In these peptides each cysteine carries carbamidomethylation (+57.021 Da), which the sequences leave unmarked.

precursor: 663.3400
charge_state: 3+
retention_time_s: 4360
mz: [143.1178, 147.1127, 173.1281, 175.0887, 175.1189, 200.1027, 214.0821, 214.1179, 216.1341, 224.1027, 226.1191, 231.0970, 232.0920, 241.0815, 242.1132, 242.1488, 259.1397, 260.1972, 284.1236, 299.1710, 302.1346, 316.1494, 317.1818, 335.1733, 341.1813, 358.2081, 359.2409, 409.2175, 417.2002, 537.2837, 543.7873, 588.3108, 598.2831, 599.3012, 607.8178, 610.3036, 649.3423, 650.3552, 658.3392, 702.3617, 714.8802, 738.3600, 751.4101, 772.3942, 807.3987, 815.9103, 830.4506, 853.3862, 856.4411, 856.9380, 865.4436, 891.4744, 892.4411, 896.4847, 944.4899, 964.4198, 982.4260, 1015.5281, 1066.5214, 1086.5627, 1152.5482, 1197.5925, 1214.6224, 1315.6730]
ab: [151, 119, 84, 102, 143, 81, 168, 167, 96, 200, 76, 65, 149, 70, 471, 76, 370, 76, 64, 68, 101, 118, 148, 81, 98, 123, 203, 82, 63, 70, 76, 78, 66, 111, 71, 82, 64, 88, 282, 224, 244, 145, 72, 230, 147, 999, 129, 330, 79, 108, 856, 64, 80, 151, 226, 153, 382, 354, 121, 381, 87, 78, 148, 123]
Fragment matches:
175.1189 → y1
359.2409 → y3
588.3108 → y5
830.4506 → y7
944.4899 → y8
1015.5281 → y9
1086.5627 → y10
543.7873 → y10(2+)
1214.6224 → y11
607.8178 → y11(2+)
1315.6730 → y12
658.3392 → y12(2+)
714.8802 → y13(2+)
772.3942 → y14(2+)
815.9103 → y15(2+)
865.4436 → y16(2+)
259.1397 → b2
358.2081 → b3
1197.5925 → y11-NH3
599.3012 → y11-NH3(2+)
807.3987 → y15-NH3(2+)
856.4411 → y16-H2O(2+)
856.9380 → y16-NH3(2+)
242.1132 → b2-NH3
341.1813 → b3-NH3
214.1179 → b4-H2O(2+)
200.1027 → internal-QA
284.1236 → internal-VSD-H2O
302.1346 → internal-VSD
316.1494 → internal-SDL
417.2002 → internal-SDLT
Sequence: [Carbamyl]-SKVSDLTQAANKNNDALR [moderate]; or SK[Carbamyl]VSDLTQAANKNNDALR [very weak]
The fragments leave the site open.

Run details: The sample was prepared from Homo sapiens. Sample conditions: material: saphenous vein tissue; clinical group: normal saphenous vein; extract: 4 M guanidine hydrochloride extract. For digestion, trypsin was used. Fragmented by HCD.